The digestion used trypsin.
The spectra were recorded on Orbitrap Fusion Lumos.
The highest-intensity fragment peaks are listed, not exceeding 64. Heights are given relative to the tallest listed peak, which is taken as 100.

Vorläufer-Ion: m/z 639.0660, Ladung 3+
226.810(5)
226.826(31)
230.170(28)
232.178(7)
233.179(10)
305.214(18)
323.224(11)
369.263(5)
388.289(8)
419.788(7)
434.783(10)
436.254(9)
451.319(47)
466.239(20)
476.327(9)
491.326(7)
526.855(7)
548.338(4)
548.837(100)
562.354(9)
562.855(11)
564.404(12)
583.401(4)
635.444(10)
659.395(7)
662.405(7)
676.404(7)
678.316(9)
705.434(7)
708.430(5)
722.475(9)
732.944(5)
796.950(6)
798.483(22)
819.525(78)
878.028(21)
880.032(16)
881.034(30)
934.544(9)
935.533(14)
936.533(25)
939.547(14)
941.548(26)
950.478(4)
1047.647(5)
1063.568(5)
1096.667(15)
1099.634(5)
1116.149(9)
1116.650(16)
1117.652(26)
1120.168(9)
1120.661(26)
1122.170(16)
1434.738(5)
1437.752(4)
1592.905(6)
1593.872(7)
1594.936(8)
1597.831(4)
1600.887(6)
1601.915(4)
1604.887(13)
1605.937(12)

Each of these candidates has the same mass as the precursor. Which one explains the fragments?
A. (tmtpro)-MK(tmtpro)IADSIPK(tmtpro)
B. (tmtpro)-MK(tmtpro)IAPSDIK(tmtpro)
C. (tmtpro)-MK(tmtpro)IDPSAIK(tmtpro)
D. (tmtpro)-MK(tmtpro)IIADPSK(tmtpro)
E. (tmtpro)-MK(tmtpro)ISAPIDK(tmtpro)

C, sequence (tmtpro)-MK(tmtpro)IDPSAIK(tmtpro).

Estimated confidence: near certain
Peak labels:
ion	m/z
y1	451.319
y2	564.404
y3	635.444
y4	722.475
y5	819.525
y6	934.544
y7	1047.647
b1	436.254
b2++	434.783
b3++	491.326
b4	1096.667
b4++	548.837
b7++	676.404
b8++	732.944
whole tag	305.214